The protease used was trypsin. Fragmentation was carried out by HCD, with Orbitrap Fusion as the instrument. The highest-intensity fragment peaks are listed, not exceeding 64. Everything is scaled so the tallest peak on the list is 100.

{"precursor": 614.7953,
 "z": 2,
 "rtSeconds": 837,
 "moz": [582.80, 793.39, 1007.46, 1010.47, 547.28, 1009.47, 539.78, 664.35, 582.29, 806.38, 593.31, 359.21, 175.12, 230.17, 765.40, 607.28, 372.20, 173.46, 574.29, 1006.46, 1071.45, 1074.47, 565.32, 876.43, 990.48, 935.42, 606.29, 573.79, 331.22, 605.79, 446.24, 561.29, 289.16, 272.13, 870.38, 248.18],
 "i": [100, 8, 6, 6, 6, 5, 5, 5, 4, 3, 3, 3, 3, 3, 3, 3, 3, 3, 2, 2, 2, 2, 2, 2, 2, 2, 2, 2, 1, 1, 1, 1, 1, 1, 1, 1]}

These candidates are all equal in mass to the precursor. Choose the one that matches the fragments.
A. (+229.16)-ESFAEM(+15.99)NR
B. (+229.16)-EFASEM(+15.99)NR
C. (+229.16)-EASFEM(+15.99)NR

A, sequence (+229.16)-ESFAEM(+15.99)NR. b and y ions that find a matching peak: 8 for A, 6 for B and 6 for C.

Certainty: 0.99
Assigned peaks: 175.12: y1; 289.16: y2; 870.38: y7; 359.21: b1; 446.24: b2; 593.31: b3; 664.35: b4; 793.39: b5; 272.13: y2-NH3; 372.20: y3-CH4SO; 806.38: y7-CH4SO; 876.43: b6-CH4SO; 990.48: b7-CH4SO; 331.22: a1; 565.32: a3; 765.40: a5; 582.80: p-CH4SO^2; 605.79: p-H2O^2; 230.17: cleaved tag; 606.29: p-H2O^2 13C